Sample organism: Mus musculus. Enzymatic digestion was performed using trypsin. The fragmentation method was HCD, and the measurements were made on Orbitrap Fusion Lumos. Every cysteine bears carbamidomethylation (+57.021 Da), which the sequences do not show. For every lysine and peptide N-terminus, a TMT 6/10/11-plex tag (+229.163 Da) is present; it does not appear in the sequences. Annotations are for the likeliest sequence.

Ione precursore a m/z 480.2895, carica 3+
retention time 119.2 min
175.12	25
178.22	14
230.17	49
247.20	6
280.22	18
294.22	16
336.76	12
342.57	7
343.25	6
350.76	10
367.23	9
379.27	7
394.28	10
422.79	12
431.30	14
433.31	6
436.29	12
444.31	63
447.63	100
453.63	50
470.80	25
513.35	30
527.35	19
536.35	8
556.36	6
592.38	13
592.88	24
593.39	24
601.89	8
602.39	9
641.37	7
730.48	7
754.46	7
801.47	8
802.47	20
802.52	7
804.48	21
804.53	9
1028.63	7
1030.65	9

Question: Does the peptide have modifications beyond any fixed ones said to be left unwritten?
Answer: Modified: yes (phosphorylation on S5).

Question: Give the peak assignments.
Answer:
y1: 175.12
cleaved tag: 230.17
b1²⁺: 294.22
b2²⁺: 350.76
b3²⁺: 379.27
b4²⁺: 436.29
parent-H3PO4³⁺: 447.63
b5-H3PO4²⁺: 470.80
b6-H3PO4²⁺: 527.35
y6-H3PO4: 641.37
y7-H3PO4: 754.46

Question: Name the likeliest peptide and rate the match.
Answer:
1) KLGNS[Phospho]LLR (prob. 99%)